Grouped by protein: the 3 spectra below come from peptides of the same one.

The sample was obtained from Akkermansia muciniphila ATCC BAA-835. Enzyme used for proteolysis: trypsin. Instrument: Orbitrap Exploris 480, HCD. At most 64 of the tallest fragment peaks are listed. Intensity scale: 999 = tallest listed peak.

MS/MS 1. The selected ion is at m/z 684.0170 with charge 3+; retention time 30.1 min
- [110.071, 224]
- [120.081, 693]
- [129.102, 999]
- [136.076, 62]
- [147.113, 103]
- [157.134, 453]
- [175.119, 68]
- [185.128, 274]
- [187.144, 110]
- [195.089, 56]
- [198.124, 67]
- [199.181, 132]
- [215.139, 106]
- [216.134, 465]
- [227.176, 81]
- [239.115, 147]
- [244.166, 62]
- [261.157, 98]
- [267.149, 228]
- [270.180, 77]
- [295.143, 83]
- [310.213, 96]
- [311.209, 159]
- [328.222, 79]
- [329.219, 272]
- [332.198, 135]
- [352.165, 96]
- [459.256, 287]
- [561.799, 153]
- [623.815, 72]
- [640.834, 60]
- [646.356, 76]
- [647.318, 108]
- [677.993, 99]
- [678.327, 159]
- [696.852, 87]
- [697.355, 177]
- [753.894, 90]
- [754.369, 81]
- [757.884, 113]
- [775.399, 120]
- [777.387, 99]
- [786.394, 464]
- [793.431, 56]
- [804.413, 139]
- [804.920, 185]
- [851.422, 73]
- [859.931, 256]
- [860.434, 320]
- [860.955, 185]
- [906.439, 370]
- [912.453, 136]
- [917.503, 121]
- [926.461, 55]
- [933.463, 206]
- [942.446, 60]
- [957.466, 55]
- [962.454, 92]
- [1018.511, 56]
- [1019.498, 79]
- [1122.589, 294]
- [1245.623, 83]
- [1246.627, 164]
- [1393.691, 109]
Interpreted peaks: y1 at 147.11, y5 at 646.36, y6 at 775.40, y7 at 912.45, y9 at 1122.59, y9²⁺ at 561.80, y11²⁺ at 640.83, y13²⁺ at 757.88, y14²⁺ at 786.39, y15²⁺ at 859.93, y16²⁺ at 933.46, b2 at 185.13, b3 at 332.20, y1-H2O at 129.10, y14-H2O²⁺ at 777.39, y15-NH3²⁺ at 851.42, a2 at 157.13, FFG internal at 352.17, immonium H at 110.07, immonium F at 120.08, y15²⁺ 13C at 860.43
Proposed sequence: AIFFGFSGTPIHEENQKK [0.99]

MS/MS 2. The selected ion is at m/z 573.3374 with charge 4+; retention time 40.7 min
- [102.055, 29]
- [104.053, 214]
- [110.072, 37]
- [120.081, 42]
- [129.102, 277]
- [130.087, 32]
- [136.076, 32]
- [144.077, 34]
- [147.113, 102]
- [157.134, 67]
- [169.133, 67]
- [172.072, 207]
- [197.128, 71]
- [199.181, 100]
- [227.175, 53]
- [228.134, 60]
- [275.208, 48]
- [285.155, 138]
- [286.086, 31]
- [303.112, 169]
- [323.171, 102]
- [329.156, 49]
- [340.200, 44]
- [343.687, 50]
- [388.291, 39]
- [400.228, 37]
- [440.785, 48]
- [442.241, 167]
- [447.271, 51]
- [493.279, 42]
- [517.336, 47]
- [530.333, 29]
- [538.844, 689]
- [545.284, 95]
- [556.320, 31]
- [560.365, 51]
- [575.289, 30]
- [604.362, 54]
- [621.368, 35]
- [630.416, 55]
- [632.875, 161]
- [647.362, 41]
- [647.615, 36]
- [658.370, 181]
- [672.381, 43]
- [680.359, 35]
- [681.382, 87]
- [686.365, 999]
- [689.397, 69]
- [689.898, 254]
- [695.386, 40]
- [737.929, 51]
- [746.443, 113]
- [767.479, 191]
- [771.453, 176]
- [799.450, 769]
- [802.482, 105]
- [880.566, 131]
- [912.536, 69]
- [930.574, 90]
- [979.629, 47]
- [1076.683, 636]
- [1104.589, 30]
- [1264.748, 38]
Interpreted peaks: y1 at 147.11, y2 at 275.21, y3 at 388.29, y4 at 517.34, y5 at 630.42, y6 at 767.48, y7 at 880.57, y7²⁺ at 440.79, y8 at 979.63, y9 at 1076.68, y9²⁺ at 538.84, y10²⁺ at 604.36, y11 at 1264.75, y11²⁺ at 632.88, y12²⁺ at 689.90, y13²⁺ at 746.44, b3 at 329.16, b4 at 442.24, b6 at 686.37, b6²⁺ at 343.69, b7 at 799.45, b7²⁺ at 400.23, b8 at 912.54, y1-H2O at 129.10, y1-NH3 at 130.09, y9-NH3²⁺ at 530.33, y12-NH3²⁺ at 681.38, y13-NH3²⁺ at 737.93, a6 at 658.37, a7 at 771.45, NG-CO internal at 144.08, PV-CO internal at 169.13, NG internal at 172.07, PV internal at 197.13, LL-CO internal at 199.18, LL internal at 227.18, IN internal at 228.13, ING internal at 285.16, NGM internal at 303.11, PVIH internal at 447.27, IHIE internal at 493.28, PVIHIE internal at 689.40, immonium E at 102.06, immonium M at 104.05, immonium H at 110.07
Proposed sequence: RGDLMLLINGMPVIHIELKK [0.99]

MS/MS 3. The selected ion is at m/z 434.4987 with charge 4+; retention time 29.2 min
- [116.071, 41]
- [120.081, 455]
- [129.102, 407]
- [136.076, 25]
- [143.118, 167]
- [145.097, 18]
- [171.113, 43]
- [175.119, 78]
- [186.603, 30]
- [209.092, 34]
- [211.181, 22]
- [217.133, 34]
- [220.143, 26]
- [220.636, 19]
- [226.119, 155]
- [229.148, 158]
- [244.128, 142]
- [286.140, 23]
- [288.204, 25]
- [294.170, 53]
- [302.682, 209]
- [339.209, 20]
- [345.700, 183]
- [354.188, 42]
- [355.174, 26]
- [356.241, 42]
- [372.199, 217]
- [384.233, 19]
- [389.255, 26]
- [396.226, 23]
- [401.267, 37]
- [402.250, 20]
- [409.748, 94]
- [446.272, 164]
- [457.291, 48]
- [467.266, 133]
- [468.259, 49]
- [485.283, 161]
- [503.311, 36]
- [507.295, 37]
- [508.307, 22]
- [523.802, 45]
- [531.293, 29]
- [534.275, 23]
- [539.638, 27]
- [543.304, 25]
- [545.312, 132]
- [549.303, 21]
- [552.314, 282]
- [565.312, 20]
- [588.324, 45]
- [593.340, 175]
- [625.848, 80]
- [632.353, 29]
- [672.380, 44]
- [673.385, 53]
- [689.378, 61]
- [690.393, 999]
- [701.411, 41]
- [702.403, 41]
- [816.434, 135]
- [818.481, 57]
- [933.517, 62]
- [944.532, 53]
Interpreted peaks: y1 at 175.12, y2 at 288.20, y3 at 389.26, y4 at 446.27, y5 at 593.34, y6 at 690.39, y6²⁺ at 345.70, y7 at 818.48, y7²⁺ at 409.75, y8 at 933.52, y8²⁺ at 467.27, y9²⁺ at 523.80, y10²⁺ at 552.31, y11²⁺ at 625.85, y13³⁺ at 507.30, y14³⁺ at 545.31, b3 at 372.20, b3²⁺ at 186.60, b4 at 485.28, b5 at 632.35, b6 at 689.38, y6-H2O at 672.38, y10-H2O²⁺ at 543.30, y12-H2O²⁺ at 673.39, b3-H2O at 354.19, b3-NH3 at 355.17, b4-NH3 at 468.26, a4 at 457.29, GL-CO internal at 143.12, GL internal at 171.11, DK internal at 244.13, GLD internal at 286.14, NRL internal at 384.23, immonium F at 120.08
Proposed sequence: TNRLFGLDKPFGTIR [0.99]

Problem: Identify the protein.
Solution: Type I restriction enzyme endonuclease subunit (Amuc_1913, B2UNL0).

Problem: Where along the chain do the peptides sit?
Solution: RGDLMLLINGMPVIHIELKK (141-160), AIFFGFSGTPIHEENQKK (428-445), TNRLFGLDKPFGTIR (707-721).

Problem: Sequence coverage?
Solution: Together they cover 53 out of 1039 residues (5%).